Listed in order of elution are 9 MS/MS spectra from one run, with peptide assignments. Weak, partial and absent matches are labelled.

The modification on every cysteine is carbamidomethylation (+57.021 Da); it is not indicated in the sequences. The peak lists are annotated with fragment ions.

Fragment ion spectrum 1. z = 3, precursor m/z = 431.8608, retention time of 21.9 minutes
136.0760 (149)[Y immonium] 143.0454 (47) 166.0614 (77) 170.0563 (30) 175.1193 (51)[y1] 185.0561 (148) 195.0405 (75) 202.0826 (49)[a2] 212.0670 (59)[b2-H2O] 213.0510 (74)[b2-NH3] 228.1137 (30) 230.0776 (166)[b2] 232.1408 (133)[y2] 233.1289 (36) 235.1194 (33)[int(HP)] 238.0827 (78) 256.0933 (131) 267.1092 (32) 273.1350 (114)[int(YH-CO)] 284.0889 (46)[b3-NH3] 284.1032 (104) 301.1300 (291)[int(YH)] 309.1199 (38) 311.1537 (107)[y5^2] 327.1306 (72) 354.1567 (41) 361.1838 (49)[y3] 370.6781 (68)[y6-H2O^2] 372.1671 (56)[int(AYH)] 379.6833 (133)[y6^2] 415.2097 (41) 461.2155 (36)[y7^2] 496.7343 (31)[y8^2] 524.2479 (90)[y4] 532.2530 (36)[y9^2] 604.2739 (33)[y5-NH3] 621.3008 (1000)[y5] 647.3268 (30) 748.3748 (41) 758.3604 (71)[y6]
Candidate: DNAAYHPYEGR as its M+1 isotope - 0.99
Intensity explained: 73%

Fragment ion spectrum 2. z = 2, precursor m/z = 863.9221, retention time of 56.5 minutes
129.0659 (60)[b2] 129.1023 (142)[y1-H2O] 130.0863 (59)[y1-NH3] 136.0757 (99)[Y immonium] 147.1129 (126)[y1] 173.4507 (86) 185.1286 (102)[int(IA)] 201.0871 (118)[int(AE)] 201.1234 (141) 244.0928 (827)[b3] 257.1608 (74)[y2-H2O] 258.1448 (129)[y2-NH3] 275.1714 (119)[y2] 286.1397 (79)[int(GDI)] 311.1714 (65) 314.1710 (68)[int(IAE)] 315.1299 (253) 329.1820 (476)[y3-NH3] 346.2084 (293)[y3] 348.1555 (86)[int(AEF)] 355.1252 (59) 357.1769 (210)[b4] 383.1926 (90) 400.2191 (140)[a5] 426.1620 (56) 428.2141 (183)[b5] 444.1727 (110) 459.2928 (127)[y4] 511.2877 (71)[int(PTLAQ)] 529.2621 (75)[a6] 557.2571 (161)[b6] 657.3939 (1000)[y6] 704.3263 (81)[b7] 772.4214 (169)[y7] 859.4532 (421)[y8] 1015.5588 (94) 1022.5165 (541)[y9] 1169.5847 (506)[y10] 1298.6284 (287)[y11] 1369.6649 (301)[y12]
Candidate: AGDIAEFYSDPTLAQK as its M+1 isotope - 0.99
Intensity explained: 88%
Protein: UDP-glucose 4-epimerase (galE, A0AA86DYZ4)
Taxon: Sulfurospirillum multivorans

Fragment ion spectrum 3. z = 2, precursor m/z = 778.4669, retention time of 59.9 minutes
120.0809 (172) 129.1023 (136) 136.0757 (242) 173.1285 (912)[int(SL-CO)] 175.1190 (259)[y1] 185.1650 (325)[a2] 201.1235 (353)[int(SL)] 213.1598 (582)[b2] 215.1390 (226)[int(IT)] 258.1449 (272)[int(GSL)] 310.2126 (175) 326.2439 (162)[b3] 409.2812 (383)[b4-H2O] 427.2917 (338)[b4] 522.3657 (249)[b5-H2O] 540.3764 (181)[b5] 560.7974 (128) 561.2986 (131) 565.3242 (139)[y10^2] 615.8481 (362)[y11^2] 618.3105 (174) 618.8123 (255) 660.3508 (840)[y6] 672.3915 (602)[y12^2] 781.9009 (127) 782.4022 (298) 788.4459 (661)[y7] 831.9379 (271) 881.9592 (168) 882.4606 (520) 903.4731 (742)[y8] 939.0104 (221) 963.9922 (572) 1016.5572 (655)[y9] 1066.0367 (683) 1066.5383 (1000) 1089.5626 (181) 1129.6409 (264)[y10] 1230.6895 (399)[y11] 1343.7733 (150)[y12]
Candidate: LVITLIDKPGSLMR - 0.90
Precursor error: +1.6 ppm
Intensity explained: 62%

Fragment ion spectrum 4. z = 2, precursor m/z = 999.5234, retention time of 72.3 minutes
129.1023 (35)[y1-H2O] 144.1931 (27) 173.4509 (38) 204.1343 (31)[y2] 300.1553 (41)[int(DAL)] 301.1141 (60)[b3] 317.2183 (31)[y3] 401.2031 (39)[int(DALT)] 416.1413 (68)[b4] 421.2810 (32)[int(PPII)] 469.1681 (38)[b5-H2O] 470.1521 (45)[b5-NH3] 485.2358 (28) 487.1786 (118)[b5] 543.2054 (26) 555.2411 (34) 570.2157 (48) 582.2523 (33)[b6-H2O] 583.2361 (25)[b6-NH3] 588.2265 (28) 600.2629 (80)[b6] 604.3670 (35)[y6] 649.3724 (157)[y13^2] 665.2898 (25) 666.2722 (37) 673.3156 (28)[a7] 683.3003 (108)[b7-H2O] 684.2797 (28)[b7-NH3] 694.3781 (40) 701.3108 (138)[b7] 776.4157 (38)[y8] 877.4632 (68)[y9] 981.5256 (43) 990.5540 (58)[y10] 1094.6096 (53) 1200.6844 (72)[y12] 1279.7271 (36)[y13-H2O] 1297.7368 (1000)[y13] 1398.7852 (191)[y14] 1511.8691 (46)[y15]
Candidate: N(+0.98)GQDALTPPIITGDSSILGK - 0.75 or NGQ(+0.98)DALTPPIITGDSSILGK - 0.15
The site of the modification is ambiguous.
Protein: Extracellular solute-binding protein, family 1 (SMUL_2868, A0AA86ANI4)
Taxon: Sulfurospirillum multivorans

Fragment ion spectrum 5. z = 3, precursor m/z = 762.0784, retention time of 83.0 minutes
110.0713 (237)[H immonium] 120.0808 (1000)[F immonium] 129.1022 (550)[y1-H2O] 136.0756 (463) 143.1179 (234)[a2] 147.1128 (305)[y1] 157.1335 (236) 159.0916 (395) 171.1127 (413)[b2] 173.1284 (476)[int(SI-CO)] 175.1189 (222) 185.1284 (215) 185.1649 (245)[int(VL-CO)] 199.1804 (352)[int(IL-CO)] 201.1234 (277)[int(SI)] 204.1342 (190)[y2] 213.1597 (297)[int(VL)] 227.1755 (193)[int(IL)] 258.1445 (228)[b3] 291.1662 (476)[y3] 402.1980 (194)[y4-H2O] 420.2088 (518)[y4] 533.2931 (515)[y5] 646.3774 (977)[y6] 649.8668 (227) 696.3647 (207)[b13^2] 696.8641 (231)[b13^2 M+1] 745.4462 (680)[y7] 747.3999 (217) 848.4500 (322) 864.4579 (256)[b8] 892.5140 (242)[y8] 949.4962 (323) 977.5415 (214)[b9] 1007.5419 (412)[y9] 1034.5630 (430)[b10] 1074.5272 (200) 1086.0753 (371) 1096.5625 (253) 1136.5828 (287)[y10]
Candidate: IGSILQHDLGLEDFVLIESGK as its M+1 isotope - 0.99
Intensity explained: 76%
Protein: Diguanylate cyclase (SMUL_2369, A0AA86E073)
Taxon: Sulfurospirillum multivorans

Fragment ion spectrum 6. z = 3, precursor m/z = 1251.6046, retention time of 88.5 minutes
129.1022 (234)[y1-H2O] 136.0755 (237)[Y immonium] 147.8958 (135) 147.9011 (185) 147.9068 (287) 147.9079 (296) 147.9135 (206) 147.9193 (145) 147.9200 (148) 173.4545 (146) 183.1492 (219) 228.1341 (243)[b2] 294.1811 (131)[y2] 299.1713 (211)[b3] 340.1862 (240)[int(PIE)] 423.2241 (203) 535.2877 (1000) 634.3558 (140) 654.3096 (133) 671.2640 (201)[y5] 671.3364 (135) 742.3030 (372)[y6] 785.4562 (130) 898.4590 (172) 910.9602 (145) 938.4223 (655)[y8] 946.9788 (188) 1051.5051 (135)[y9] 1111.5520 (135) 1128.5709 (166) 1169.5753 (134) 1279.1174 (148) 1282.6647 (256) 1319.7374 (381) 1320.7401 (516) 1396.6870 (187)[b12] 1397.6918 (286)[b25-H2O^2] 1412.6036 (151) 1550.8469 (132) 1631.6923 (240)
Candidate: VQALYDQHNVIDPIETALVGYEDDLPVACGCFK as its M+3 isotope - 0.85
Intensity explained: 33%
Protein: GCN5-related N-acetyltransferase (SMUL_3221, A0AA86AR47)
Taxon: Sulfurospirillum multivorans

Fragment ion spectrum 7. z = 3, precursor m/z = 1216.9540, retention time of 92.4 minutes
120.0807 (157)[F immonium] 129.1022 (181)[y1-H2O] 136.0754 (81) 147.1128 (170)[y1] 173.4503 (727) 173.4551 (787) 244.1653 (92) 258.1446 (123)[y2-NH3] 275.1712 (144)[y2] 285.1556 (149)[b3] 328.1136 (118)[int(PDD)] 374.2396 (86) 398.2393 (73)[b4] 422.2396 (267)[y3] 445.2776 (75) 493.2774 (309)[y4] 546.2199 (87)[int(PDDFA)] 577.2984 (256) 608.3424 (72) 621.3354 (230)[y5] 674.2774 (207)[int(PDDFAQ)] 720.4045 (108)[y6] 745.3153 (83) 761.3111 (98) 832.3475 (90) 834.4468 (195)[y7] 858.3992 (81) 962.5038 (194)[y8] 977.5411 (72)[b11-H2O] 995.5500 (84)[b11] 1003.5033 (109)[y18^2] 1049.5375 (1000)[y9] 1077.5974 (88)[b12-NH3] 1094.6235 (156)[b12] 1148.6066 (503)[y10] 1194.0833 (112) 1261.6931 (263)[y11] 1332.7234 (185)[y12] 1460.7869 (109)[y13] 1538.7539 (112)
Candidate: LNGIGPSTALAVCSTLSPDDFAQALVSQNVQAFQK as its M+1 isotope - 0.99
Intensity explained: 66%
Protein: Holliday junction branch migration complex subunit RuvA (ruvA, A0AA86AMY7)
Taxon: Sulfurospirillum multivorans

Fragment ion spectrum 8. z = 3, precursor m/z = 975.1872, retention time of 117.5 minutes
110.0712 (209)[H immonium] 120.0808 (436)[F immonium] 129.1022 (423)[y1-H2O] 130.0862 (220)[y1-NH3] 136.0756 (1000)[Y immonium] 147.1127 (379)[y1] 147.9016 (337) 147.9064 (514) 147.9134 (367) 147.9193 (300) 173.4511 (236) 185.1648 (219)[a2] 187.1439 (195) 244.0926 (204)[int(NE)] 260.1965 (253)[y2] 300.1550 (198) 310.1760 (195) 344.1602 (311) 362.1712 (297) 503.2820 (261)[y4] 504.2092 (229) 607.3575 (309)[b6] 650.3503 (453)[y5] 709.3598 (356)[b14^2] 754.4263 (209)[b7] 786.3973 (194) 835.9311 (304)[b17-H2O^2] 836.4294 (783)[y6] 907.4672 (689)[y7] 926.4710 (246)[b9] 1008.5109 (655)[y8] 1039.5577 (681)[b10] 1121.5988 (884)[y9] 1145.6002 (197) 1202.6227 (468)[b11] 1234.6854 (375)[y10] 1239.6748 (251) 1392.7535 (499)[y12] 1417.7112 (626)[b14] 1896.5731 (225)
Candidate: LVTGHVFGDIYTGGIGTILTAWFNELK as its M+1 isotope - 0.99
Intensity explained: 73%
Protein: Oxidoreductase, YkgE/YkgF-like (SMUL_1318, A0AA86ALB8)
Taxon: Sulfurospirillum multivorans

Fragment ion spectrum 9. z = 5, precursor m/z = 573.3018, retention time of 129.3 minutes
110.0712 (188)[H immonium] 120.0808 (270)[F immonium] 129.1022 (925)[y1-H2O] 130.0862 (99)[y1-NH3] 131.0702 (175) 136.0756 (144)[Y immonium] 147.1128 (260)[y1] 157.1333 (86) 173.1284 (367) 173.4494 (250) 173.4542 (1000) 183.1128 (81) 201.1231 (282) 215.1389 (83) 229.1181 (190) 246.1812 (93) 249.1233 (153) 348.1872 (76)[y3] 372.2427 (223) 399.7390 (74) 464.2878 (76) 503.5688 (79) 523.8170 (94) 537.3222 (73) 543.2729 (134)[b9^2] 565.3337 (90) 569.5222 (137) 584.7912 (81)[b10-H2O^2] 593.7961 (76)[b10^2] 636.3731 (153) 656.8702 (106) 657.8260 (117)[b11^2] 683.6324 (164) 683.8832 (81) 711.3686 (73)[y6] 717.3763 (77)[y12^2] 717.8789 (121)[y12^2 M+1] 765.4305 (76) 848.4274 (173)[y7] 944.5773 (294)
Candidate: SKHQFQTEVTQLLDLMIHSLYSNK as its M+2 isotope - 0.90
Intensity explained: 39%
Protein: Chaperone protein HtpG (htpG, A0AA86AMI3)
Taxon: Sulfurospirillum multivorans

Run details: The study covers Sulfurospirillum multivorans and Sulfurospirillum cavolei NBRC 109482. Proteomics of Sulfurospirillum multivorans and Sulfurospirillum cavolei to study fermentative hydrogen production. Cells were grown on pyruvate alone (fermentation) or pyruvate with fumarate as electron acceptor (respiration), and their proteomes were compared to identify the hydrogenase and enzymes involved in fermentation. Sample details: material: cells; extract: crude extract, short SDS gel cleanup. enzyme=trypsin. Acquisition: HCD on Orbitrap Fusion.